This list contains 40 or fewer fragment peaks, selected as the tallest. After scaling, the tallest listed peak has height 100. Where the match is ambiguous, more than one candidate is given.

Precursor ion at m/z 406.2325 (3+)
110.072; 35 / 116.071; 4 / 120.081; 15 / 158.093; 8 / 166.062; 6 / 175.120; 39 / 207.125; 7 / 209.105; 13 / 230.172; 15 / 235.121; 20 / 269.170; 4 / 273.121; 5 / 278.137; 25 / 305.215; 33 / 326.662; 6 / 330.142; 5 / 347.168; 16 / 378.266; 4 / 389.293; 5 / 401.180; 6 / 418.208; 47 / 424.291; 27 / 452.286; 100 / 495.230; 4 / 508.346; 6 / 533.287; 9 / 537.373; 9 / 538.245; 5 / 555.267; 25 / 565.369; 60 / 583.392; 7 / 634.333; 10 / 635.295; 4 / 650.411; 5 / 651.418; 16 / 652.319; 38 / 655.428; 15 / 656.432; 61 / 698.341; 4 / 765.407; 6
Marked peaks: y1 +R = 175.12 | y3 +GD = 347.17 | y4 +A = 418.21 | y5 +H = 555.27 | y5 2+ = 278.14 | y6 +P = 652.32 | y6 2+ = 326.66 | y7 +L = 765.41 | b1 +(tmtpro)-F = 452.29 | b2 +L = 565.37 | y1-NH3 = 158.09 | y2-NH3 = 273.12 | y3-NH3 = 330.14 | y4-NH3 = 401.18 | y5-NH3 = 538.25 | y6-NH3 = 635.30 | a1 = 424.29 | a2 = 537.37 | int(PH-CO) = 207.13 | int(HA) = 209.11 | int(PH) = 235.12 | imm(H) = 110.07 | imm(F) = 120.08 | cleaved tag = 305.22
Best match: (tmtpro)-FLPHAGDR
Confidence: near certain, 99%
Modified residues: a TMTpro tag on the N-terminus; Precursor error: +5.9 ppm; Explained intensity: 76%; Species: Mus musculus; Order not shown by the fragments: G6-D7

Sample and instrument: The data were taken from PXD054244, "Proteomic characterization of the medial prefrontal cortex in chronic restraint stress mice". The sample was obtained from Mus musculus. Proteins were cut into peptides with trypsin. The data come from Orbitrap Fusion Lumos.